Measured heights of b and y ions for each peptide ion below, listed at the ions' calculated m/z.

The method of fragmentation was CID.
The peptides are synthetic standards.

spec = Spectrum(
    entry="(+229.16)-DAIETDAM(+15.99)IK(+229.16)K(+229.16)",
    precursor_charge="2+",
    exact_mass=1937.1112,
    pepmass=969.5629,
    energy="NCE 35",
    ms2={
    874.44: (1.00, "b6"),
    1064.69: (0.46, "y5"),
    797.47: (0.45, "y10^2"),
    658.36: (0.27, "b4"),
    345.20: (0.22, "b1"),
    733.53: (0.20, "y2"),
    529.32: (0.17, "b3"),
    846.62: (0.16, "y3"),
    532.85: (0.14, "y5^2"),
    945.47: (0.14, "b7"),
    1593.93: (0.14, "y10"),
    376.28: (0.13, "y1"),
    416.23: (0.13, "b2"),
    1280.76: (0.13, "y7"),
    759.41: (0.10, "b5"),
    781.93: (0.09, "b10^2"),
    1409.81: (0.09, "y8"),
    1562.85: (0.07, "b10"),
    1092.51: (0.06, "b8"),
    1179.72: (0.06, "y6"),
    1205.59: (0.06, "b9"),
    640.89: (0.04, "y7^2"),
    993.65: (0.04, "y4"),
    705.41: (0.03, "y8^2"),
    1522.89: (0.03, "y9"),
    761.95: (0.02, "y9^2"),
    590.36: (0.01, "y6^2")
}
)

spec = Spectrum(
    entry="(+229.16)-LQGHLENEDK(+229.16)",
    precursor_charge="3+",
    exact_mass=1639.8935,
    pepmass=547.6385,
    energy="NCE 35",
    ms2={
    454.26: (1.00, "b6^2"),
    333.20: (0.82, "b4^2"),
    734.39: (0.64, "y4"),
    665.39: (0.54, "b4"),
    511.29: (0.50, "b7^2"),
    575.81: (0.50, "b8^2"),
    491.30: (0.45, "y2"),
    376.28: (0.41, "y1"),
    389.74: (0.36, "b5^2"),
    863.43: (0.29, "y5"),
    620.35: (0.25, "y3"),
    633.32: (0.25, "b9^2"),
    528.33: (0.16, "b3"),
    488.76: (0.09, "y6^2"),
    778.48: (0.09, "b5"),
    310.68: (0.08, "y3^2"),
    471.31: (0.07, "b2"),
    367.70: (0.06, "y4^2"),
    976.51: (0.06, "y6"),
    343.25: (0.03, "b1"),
    585.80: (0.03, "y8^2"),
    907.52: (0.03, "b6"),
    557.29: (0.01, "y7^2")
}
)

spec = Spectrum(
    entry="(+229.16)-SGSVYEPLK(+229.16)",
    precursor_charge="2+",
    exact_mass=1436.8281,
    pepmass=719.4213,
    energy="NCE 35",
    ms2={
    586.41: (1.00, "y3"),
    852.43: (0.84, "b6"),
    878.52: (0.35, "y5"),
    560.32: (0.28, "b4"),
    376.28: (0.25, "y1"),
    461.26: (0.17, "b3"),
    532.81: (0.13, "y7^2"),
    1121.64: (0.13, "y8"),
    1062.57: (0.12, "b8"),
    977.59: (0.09, "y6"),
    723.39: (0.08, "b5"),
    949.48: (0.05, "b7"),
    317.20: (0.04, "b1"),
    489.36: (0.04, "y2"),
    561.32: (0.03, "y8^2"),
    1064.62: (0.03, "y7"),
    374.22: (0.02, "b2")
}
)

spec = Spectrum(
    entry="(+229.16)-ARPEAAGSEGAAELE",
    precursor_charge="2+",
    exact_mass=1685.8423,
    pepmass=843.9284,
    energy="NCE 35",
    ms2={
    713.86: (1.00, "b13^2"),
    770.40: (0.51, "b14^2"),
    649.34: (0.23, "b12^2"),
    613.82: (0.15, "b11^2"),
    549.79: (0.10, "b9^2"),
    578.30: (0.06, "b10^2"),
    1098.57: (0.06, "b9"),
    683.40: (0.05, "b4"),
    1297.67: (0.05, "b12"),
    825.48: (0.04, "b6"),
    1226.63: (0.04, "b11"),
    1426.71: (0.04, "b13"),
    754.44: (0.03, "b5"),
    457.31: (0.02, "b2"),
    882.50: (0.02, "b7"),
    969.53: (0.02, "b8"),
    1155.60: (0.02, "b10"),
    1230.55: (0.02, "y13"),
    261.14: (0.01, "y2"),
    301.21: (0.01, "b1"),
    485.27: (0.01, "b8^2"),
    1386.65: (0.01, "y14")
}
)

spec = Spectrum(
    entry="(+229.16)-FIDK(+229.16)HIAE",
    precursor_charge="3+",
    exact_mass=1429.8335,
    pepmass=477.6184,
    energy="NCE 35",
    ms2={
    550.34: (1.00, "b5^2"),
    606.88: (0.29, "b6^2"),
    605.35: (0.22, "b3"),
    481.81: (0.20, "b4^2"),
    413.75: (0.19, "y5^2"),
    471.27: (0.12, "y6^2"),
    219.10: (0.07, "y2"),
    642.40: (0.06, "b7^2"),
    148.06: (0.02, "y1"),
    332.18: (0.02, "y3"),
    469.24: (0.02, "y4"),
    490.32: (0.01, "b2")
}
)

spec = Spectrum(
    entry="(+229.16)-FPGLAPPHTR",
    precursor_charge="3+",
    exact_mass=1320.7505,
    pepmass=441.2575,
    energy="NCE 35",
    ms2={
    304.17: (1.00, "y5^2"),
    607.33: (0.47, "y5"),
    715.43: (0.41, "b5"),
    644.40: (0.34, "b4"),
    510.28: (0.25, "y4"),
    531.31: (0.15, "b3"),
    339.69: (0.11, "y6^2"),
    207.12: (0.04, "y3^2"),
    255.64: (0.04, "y4^2"),
    678.37: (0.04, "y6"),
    413.23: (0.03, "y3"),
    276.17: (0.01, "y2")
}
)

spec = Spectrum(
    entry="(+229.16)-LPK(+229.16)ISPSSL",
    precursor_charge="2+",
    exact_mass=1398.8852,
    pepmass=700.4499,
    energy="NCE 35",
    ms2={
    1057.65: (1.00, "y8"),
    343.25: (0.46, "b1"),
    634.90: (0.41, "b8^2"),
    499.34: (0.34, "b5^2"),
    591.39: (0.31, "b7^2"),
    455.83: (0.21, "b4^2"),
    997.68: (0.13, "b5"),
    490.25: (0.10, "y5"),
    910.65: (0.09, "b4"),
    403.22: (0.07, "y4"),
    797.56: (0.06, "b3"),
    529.33: (0.04, "y8^2"),
    547.87: (0.02, "b6^2"),
    960.59: (0.02, "y7")
}
)

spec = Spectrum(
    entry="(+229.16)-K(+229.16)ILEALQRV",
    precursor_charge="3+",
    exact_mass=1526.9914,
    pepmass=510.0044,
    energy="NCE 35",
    ms2={
    471.82: (1.00, "b4^2"),
    471.29: (0.53, "y8^2"),
    563.88: (0.47, "b6^2"),
    407.30: (0.40, "b3^2"),
    627.91: (0.40, "b7^2"),
    350.76: (0.27, "b2^2"),
    294.22: (0.20, "b1^2"),
    586.37: (0.20, "y5"),
    715.41: (0.13, "y6"),
    813.60: (0.13, "b3"),
    587.43: (0.07, "b1"),
    828.49: (0.07, "y7")
}
)

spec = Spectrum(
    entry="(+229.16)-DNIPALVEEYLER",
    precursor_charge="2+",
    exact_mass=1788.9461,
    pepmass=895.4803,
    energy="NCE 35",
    ms2={
    1218.64: (1.00, "y10"),
    572.32: (0.32, "b3"),
    459.24: (0.28, "b2"),
    853.50: (0.14, "b6"),
    709.35: (0.13, "y5"),
    1445.76: (0.13, "y12"),
    580.31: (0.12, "y4"),
    1210.65: (0.12, "b9"),
    345.20: (0.11, "b1"),
    952.57: (0.11, "b7"),
    1081.61: (0.10, "b8"),
    740.41: (0.09, "b5"),
    1331.72: (0.08, "y11"),
    1615.84: (0.08, "b12"),
    937.46: (0.06, "y7"),
    838.39: (0.05, "y6"),
    1050.55: (0.05, "y8"),
    1121.58: (0.04, "y9"),
    1373.71: (0.04, "b10"),
    669.38: (0.02, "b4"),
    1486.80: (0.02, "b11")
}
)

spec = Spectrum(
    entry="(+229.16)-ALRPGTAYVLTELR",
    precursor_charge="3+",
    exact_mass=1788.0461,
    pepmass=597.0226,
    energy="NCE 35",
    ms2={
    751.43: (1.00, "b12^2"),
    288.20: (0.52, "y2"),
    686.91: (0.24, "b11^2"),
    636.39: (0.19, "b10^2"),
    579.85: (0.15, "b9^2"),
    807.97: (0.10, "b13^2"),
    631.38: (0.09, "y5"),
    730.45: (0.09, "y6"),
    893.51: (0.07, "y7"),
    518.29: (0.05, "y4"),
    530.31: (0.05, "b8^2"),
    285.70: (0.04, "b3^2"),
    570.39: (0.04, "b3"),
    175.12: (0.03, "y1"),
    744.93: (0.03, "y13^2"),
    964.55: (0.03, "y8"),
    1219.67: (0.03, "y11"),
    301.21: (0.02, "b1"),
    414.29: (0.02, "b2"),
    417.25: (0.02, "y3"),
    448.78: (0.02, "b7^2"),
    561.81: (0.02, "y10^2"),
    688.39: (0.02, "y12^2"),
    1158.68: (0.02, "b9"),
    362.74: (0.01, "b5^2"),
    413.26: (0.01, "b6^2"),
    482.78: (0.01, "y8^2"),
    1059.61: (0.01, "b8"),
    1271.77: (0.01, "b10")
}
)

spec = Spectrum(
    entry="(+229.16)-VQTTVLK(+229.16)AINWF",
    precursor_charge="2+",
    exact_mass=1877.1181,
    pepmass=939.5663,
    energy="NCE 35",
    ms2={
    763.99: (1.00, "b10^2"),
    857.03: (0.65, "b11^2"),
    706.97: (0.56, "b9^2"),
    650.33: (0.53, "y5"),
    614.91: (0.38, "b7^2"),
    758.46: (0.15, "b5"),
    871.55: (0.14, "b6"),
    1007.59: (0.11, "y6"),
    659.39: (0.10, "b4"),
    1120.67: (0.10, "y7"),
    329.24: (0.08, "b1"),
    457.30: (0.07, "b2"),
    1549.89: (0.07, "y11"),
    558.34: (0.05, "b3"),
    1228.80: (0.05, "b7"),
    1320.79: (0.05, "y9"),
    1219.74: (0.04, "y8"),
    1421.84: (0.04, "y10"),
    775.45: (0.03, "y11^2"),
    1299.84: (0.03, "b8"),
    1412.92: (0.03, "b9"),
    711.42: (0.02, "y10^2"),
    579.29: (0.01, "y4"),
    660.90: (0.01, "y9^2")
}
)

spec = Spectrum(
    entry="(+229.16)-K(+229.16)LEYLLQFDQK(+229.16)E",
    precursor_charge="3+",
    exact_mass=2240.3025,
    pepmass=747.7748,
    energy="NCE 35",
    ms2={
    673.93: (1.00, "b7^2"),
    804.97: (0.83, "b9^2"),
    553.35: (0.75, "b5^2"),
    609.90: (0.71, "b6^2"),
    895.47: (0.61, "y5"),
    496.81: (0.55, "b4^2"),
    633.38: (0.47, "y3"),
    415.28: (0.41, "b3^2"),
    1023.53: (0.27, "y6"),
    505.32: (0.18, "y2"),
    1136.61: (0.16, "y7"),
    1105.70: (0.14, "b5"),
    1218.79: (0.14, "b6"),
    869.00: (0.10, "b10^2"),
    992.62: (0.08, "b4"),
    829.55: (0.06, "b3"),
    587.43: (0.05, "b1"),
    700.51: (0.04, "b2"),
    1249.70: (0.04, "y8"),
    294.22: (0.03, "b1^2"),
    350.76: (0.03, "b2^2"),
    1346.84: (0.03, "b7"),
    1412.76: (0.03, "y9"),
    568.81: (0.02, "y7^2"),
    748.40: (0.02, "y4"),
    512.27: (0.01, "y6^2"),
    706.88: (0.01, "y9^2"),
    747.46: (0.01, "b8^2"),
    1608.94: (0.01, "b9")
}
)